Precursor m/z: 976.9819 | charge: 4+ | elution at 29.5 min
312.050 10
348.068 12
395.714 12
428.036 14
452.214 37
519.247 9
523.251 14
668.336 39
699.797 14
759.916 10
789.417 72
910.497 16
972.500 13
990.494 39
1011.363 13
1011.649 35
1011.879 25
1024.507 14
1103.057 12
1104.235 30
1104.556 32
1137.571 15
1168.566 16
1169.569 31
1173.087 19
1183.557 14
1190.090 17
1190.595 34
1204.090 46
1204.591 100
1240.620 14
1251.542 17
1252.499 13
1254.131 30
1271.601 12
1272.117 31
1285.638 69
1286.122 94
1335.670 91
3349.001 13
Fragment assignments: nothing assigned
Plausible peptides: no reliable match
Observed mass: 3903.898 Da

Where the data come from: Material from Caulobacter vibrioides NA1000 was analysed. Cells lysed by pressure disruption, TCA/acetone protein precipitation, Lys-C/trypsin digestion, SCX fractionation, Fe-IMAC phosphopeptide enrichment; nano-LC C18 reversed phase, Q Exactive data-dependent MS/MS, positive mode. Cleaved with trypsin. Spectra were acquired by HCD fragmentation; the instrument was Q Exactive.